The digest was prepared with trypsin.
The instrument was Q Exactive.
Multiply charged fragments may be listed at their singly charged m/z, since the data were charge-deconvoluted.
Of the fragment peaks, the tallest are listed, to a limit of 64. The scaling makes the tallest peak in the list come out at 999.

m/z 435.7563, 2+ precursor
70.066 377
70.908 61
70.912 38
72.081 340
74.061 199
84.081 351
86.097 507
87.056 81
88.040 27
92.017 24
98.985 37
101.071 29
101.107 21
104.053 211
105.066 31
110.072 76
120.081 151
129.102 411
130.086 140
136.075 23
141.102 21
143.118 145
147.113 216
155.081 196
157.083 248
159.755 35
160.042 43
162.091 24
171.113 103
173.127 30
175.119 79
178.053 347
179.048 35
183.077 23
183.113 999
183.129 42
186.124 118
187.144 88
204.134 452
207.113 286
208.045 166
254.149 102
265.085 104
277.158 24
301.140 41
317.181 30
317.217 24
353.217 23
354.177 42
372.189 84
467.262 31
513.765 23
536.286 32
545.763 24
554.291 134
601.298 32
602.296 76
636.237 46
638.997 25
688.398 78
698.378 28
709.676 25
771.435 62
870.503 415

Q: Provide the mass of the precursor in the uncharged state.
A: 869.498 Da, found by subtracting 1.00728 from the m/z and multiplying the difference by 2.

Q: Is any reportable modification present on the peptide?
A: No, none to report.

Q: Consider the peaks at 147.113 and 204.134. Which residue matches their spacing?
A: A residue mass of 57.021, that of glycine (G), matches the observed gap of 57.021.

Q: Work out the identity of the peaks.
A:
| m/z | ion |
|---|---|
| 147.113 | y1+ +K |
| 204.134 | y2+ +G |
| 317.217 | y3+ +I |
| 155.081 | b2+ +GP |
| 354.177 | b4+ +QA |
| 467.262 | b5+ +I |
| 554.291 | b6+ +S |
| 129.102 | y1-H2O+ |
| 130.086 | y1-NH3+ |
| 186.124 | y2-H2O+ |
| 536.286 | b6-H2O+ |
| 870.503 | precursor+ |
| 70.066 | imm(P) |
| 84.081 | imm(K-NH3) |
| 86.097 | imm(L/I) |
| 101.071 | imm(Q) |
| 101.107 | imm(K) |

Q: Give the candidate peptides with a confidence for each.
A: {"GPQAISIGK": 0.99}

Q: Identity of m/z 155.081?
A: The signal at m/z 155.081 corresponds to b2+, namely the first 2 residues (GP), charge 1+.